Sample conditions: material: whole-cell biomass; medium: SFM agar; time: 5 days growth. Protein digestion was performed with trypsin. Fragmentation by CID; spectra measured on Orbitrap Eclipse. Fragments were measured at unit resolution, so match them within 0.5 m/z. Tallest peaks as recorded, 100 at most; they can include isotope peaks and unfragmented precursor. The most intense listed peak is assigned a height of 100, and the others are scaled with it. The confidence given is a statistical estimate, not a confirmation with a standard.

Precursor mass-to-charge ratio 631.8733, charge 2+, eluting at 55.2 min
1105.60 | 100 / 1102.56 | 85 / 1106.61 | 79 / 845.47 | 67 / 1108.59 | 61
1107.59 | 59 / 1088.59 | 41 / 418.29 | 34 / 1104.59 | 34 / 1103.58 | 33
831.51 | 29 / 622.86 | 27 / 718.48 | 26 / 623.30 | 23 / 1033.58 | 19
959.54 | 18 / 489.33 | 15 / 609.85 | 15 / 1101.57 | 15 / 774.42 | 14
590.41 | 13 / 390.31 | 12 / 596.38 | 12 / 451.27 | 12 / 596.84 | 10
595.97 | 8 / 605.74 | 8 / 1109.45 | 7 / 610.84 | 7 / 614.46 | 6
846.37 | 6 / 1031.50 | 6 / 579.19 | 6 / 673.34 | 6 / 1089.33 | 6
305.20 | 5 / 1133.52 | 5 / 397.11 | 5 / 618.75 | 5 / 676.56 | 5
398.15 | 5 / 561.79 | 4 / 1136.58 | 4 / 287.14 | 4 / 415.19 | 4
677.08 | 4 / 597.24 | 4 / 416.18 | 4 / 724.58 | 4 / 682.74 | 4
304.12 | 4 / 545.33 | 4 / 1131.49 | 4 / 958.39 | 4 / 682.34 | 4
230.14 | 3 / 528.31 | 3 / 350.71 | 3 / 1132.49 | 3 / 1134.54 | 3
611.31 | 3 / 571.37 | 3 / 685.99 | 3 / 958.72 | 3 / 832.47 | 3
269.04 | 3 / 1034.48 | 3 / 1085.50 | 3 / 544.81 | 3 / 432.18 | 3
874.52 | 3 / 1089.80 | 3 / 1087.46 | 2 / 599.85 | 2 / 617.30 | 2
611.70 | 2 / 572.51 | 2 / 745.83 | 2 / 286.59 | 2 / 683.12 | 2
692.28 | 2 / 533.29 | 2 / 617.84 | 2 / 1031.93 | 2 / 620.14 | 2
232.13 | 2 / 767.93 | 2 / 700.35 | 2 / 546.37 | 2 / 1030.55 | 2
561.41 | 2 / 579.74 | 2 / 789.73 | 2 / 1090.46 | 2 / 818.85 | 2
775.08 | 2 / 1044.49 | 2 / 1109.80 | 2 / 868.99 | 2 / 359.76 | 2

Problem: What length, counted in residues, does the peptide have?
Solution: It contains 8 residues.

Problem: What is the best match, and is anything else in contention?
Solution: [TMTpro]-LATQLQER (prob. 0.99)

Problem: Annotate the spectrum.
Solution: y2 (304.12), y3 (432.18), y4 (545.33), y5 (673.34), y6 (774.42), y7 (845.47), b1 (418.29), b2 (489.33), b3 (590.41), b4 (718.48), b5 (831.51), b6 (959.54), b7 (1088.59), y2-NH3 (287.14), y3-NH3 (415.19), y4-NH3 (528.31), b4-H2O (700.35), a1 (390.31), parent-H2O^2 (622.86), b5 M+1 (832.47), y7 M+1 (846.37)

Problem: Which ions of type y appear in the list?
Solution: y2, y3, y4, y5, y6 and y7.